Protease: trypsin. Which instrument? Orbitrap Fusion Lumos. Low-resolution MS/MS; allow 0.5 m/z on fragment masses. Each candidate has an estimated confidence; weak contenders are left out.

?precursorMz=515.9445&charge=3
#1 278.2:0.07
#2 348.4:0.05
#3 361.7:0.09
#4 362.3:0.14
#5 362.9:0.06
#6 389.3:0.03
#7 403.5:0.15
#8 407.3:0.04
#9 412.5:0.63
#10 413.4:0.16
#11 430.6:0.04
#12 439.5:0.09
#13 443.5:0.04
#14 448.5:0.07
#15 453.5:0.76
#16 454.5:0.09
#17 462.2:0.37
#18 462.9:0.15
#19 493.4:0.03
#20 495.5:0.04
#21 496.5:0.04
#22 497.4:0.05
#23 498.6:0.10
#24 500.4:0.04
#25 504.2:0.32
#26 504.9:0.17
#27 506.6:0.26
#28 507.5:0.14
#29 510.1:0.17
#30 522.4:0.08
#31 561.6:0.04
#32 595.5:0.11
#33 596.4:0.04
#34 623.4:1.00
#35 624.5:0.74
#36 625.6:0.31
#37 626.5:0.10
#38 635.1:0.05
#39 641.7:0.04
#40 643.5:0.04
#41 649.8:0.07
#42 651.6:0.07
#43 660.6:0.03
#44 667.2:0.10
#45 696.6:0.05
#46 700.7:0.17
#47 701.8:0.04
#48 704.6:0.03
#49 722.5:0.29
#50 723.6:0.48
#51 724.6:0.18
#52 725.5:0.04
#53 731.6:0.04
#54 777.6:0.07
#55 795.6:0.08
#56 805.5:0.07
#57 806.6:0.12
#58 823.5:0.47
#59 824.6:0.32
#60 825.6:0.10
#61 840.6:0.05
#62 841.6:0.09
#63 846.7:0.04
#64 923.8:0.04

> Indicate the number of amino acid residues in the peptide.
It has 14 residues.

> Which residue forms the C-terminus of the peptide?
Lysine [K].

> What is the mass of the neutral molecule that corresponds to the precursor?
The expression (m/z − 1.00728) × 3 evaluates to 1544.812 Da.

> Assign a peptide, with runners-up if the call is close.
* KPEVGIVTVTDEMK, confident

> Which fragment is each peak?
362.3 is b7++, 389.3 is y3-H2O, 403.5 is y7-H2O++, 407.3 is y3, 412.5 is y7++, 462.2 is y8++, 493.4 is b5-H2O, 504.2 is b10-H2O++, 522.4 is y4, 623.4 is y5, 635.1 is b12++, 700.7 is b13++ or y13-H2O++, 722.5 is y6, 723.6 is b7, 724.6 is b7 iso1, 805.5 is y7-H2O, 806.6 is b8-H2O, 823.5 is y7, 923.8 is b9

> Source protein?
60S ribosomal protein L13 (SELMODRAFT_266648, D8QUC7), residues 160 to 173 (not unique: other genes encoding it, 1).

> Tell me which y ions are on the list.
y3, y4, y5, y6, y7 and y8.

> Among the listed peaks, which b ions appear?
b7, b9 and b12.

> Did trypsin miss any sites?
Zero.